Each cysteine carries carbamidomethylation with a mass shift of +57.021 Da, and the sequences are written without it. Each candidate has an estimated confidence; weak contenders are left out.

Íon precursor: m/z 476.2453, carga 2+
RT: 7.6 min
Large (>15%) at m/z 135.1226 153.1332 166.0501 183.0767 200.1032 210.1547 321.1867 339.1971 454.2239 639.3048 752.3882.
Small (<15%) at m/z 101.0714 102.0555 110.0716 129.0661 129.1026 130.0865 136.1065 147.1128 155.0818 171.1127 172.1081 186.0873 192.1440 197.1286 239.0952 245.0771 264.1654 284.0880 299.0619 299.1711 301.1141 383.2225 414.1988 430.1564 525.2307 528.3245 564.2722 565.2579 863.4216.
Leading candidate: AQLGQDEGK(+6) [near certain]
Modified residues: a heavy SILAC label on K9; Chemical formula: C32[13C]6H64N12O16; Mass error: -0.4 ppm; Explained intensity: 81%; Bond coverage: 6 of 8; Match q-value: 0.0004
Peak labels:
b2+	200.10
b2-NH3+	183.08
y7+	752.39
y6+	639.30
y2+	210.15
y1-H2O+	135.12
y3-H2O+	321.19
y4+	454.22
y3+	339.20
y1+	153.13
int(GQD)	301.11
y8-NH3+	863.42
int(GQ)	186.09
y1-NH3+	136.11
y5-NH3+	565.26
int(LGQD)	414.20
a2+	172.11
Imm-Q	101.07
int(DE)	245.08
int(GQDE)	430.16
int(QLG)	299.17
Imm-E	102.06
y2-H2O+	192.14
int(LG)	171.11
y5-H2O+	564.27

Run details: The sample was sourced from Mus musculus. Experimental condition: treatment: germ-free. The digesting enzyme was trypsin. MS/MS fragmentation: HCD.